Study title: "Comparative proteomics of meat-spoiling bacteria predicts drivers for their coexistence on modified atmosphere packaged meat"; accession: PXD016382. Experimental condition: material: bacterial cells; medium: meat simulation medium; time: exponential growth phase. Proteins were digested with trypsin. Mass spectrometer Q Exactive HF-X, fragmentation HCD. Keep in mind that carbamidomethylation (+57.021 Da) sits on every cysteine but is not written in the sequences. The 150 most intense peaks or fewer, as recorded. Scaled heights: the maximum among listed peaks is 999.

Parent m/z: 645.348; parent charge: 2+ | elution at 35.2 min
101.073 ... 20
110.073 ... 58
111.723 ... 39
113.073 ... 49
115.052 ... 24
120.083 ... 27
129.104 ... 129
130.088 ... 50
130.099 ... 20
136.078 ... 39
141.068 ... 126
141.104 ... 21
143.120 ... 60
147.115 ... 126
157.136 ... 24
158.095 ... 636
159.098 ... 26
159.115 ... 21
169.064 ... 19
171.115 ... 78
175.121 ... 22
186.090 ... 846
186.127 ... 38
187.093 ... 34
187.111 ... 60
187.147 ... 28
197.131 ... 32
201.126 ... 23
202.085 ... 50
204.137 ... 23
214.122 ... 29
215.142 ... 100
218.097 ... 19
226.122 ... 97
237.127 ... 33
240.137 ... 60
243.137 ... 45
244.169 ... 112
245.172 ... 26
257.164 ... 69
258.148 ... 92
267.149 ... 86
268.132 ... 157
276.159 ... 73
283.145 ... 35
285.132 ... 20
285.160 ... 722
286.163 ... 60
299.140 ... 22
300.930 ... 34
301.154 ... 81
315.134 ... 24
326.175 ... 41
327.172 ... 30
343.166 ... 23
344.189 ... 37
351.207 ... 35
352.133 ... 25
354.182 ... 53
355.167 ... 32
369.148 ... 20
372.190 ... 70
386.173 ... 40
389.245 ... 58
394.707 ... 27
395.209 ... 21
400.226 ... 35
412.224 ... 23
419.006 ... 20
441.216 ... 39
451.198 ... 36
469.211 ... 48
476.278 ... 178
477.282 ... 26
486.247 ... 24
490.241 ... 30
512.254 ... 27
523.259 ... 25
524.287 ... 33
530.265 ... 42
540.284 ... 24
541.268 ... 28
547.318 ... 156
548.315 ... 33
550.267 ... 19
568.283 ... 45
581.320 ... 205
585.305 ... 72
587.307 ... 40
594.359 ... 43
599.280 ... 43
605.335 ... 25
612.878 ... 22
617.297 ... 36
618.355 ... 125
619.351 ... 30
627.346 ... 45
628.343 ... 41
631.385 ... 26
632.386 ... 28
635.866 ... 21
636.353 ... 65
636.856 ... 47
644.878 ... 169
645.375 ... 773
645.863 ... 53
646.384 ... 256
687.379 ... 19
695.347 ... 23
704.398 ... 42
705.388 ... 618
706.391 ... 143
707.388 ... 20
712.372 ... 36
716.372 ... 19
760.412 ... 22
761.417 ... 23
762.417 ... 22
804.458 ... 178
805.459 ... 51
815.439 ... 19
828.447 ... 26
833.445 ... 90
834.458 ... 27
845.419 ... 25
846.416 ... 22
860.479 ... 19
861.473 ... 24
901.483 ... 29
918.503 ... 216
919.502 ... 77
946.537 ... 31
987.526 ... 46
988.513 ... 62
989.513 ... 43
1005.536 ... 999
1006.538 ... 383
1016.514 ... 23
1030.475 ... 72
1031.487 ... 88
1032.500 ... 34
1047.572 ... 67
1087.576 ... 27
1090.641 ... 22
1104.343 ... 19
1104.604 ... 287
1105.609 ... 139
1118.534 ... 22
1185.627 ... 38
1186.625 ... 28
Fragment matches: 147.115: y1+ +K | 276.159: y2+ +E | 389.245: y3+ +I | 476.278: y4+ +S | 547.318: y5+ +A | 618.355: y6+ +A | 705.388: y7+ +S | 804.458: y8+ +V | 918.503: y9+ +N | 1005.536: y10+ +S | 1104.604: y11+ +V | 186.090: b2+ +NA | 285.160: b3+ +V | 372.190: b4+ +S | 585.305: b6+ +NV | 129.104: y1-H2O+ | 130.088: y1-NH3+ | 258.148: y2-H2O+ | 687.379: y7-H2O+ | 344.189: y7-H2O++ | 901.483: y9-NH3+ | 987.526: y10-H2O+ | 988.513: y10-NH3+ | 1087.576: y11-NH3+ | 169.064: b2-NH3+ | 267.149: b3-H2O+ | 268.132: b3-NH3+ | 354.182: b4-H2O+ | 355.167: b4-NH3+ | 469.211: b5-NH3+ | 568.283: b6-NH3+ | 158.095: a2+ | 257.164: a3+ | 143.120: int(AV-CO) | 159.115: int(VS-CO) | 171.115: int(AV) | 186.127: int(NV-CO) | 187.111: int(VS) | 201.126: int(SI) | 202.085: int(SN) | 214.122: int(NV) | 215.142: int(IE-CO) | 243.137: int(IE) | 283.145: int(VSN-H2O) | 301.154: int(VSN) | 400.226: int(VSNV) | 159.098: a2+ 13C | 187.093: b2+ 13C | 286.163: b3+ 13C | 477.282: y4+ 13C | 706.391: y7+ 13C | 707.388: y7+ 13C2 | 805.459: y8+ 13C | 919.502: y9+ 13C | 989.513: y10-NH3+ 13C | 1006.538: y10+ 13C | 1105.609: y11+ 13C
Best hit: NAVSNVSAASIEK
Conf.: 99%
Modified residues: none; Calculated mass: 1288.6623 Da; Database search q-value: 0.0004; Observed mass: 1288.681 Da